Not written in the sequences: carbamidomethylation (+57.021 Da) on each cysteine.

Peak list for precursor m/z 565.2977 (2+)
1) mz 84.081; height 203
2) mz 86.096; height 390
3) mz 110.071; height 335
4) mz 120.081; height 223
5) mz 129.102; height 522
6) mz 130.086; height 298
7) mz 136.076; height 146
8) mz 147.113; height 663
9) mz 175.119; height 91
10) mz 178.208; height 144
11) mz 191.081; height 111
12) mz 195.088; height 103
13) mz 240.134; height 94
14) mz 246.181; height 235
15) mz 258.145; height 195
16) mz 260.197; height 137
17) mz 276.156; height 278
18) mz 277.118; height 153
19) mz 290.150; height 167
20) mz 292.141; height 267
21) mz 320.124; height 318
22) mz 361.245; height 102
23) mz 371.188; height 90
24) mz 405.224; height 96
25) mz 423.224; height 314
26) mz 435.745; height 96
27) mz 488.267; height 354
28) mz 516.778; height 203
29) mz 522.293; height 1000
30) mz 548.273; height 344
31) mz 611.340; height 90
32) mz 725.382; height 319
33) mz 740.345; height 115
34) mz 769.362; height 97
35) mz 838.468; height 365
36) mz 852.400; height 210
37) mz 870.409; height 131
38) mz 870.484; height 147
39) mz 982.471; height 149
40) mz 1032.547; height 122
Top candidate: KEFKS(+79.97)GLIK, high, 99%
Modifications: phosphorylation on S5
Chemical formula: C49H85N12O16P
Monoisotopic mass: 1128.5944 Da
Precursor mass error: -12.0 ppm
Matched intensity: 34%
Bond coverage: 3 of 8
Order not fixed by the main ion series: K1-E2, F3-L7
Ions assigned: 84.081 -> imm. K-NH3, 86.096 -> imm. L/I, 120.081 -> imm. F, 129.102 -> y(1)-H2O+, 130.086 -> y(1)-NH3+, 147.113 -> y(1)+, 240.134 -> b(2)-H2O+, 258.145 -> b(2)+, 260.197 -> y(2)+, 290.150 -> y(5)-H2O++, 852.400 -> b(7)-H2O+, 870.409 -> b(7)+

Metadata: Species sampled: Borreliella burgdorferi. Sample conditions: run type: fraction series; strain: B31-5A4; extract: total proteome, high pH reversed-phase fractionation; fraction: fraction 5.